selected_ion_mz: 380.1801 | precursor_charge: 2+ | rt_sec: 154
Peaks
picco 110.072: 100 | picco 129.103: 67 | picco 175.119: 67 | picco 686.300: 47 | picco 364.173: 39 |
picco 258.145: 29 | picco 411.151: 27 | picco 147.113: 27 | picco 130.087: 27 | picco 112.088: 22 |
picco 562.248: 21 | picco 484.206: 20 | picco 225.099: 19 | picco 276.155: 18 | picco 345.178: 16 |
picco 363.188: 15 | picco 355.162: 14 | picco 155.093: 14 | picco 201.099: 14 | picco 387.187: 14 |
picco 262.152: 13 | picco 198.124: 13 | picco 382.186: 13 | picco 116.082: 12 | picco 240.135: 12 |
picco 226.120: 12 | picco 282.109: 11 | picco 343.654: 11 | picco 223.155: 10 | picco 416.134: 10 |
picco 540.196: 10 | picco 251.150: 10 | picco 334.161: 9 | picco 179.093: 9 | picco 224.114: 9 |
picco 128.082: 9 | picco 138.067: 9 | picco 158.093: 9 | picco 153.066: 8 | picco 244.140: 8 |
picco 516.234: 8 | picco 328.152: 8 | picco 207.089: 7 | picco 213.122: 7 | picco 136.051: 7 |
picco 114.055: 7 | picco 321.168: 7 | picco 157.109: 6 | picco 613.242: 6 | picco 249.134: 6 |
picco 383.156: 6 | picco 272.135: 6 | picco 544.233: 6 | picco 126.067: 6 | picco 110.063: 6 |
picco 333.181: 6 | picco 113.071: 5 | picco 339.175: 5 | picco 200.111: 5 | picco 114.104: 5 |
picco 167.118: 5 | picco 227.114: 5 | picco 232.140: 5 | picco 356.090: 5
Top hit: EPGAEEK
Posterior probability: 0.35
Other possibilities: GPAEEEK 0.25
More than one peptide fits the precursor and some of the fragments.
Fragment ions for the first candidate: y1 (147.113), y2 (276.155), b4 (355.162), b5 (484.206), b6 (613.242), y1-H2O (129.103), y1-NH3 (130.087), y2-H2O (258.145), y3-H2O (387.187), y5-NH3 (516.234)

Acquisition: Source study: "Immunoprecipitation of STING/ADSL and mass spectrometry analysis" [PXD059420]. The sample originates from Homo sapiens. Anti-Flag immunoprecipitation with Flag peptide elution, SDS-PAGE with Coomassie staining, in-gel trypsin digestion (GluC for the kinase assay), LC-MS/MS on an Orbitrap Elite. Experimental condition: strain: BT-549; material: cells; genotype: Flag-STING expression; treatment: anti-Flag immunoprecipitation. Enzyme: trypsin. Instrument: LTQ Orbitrap Elite, HCD.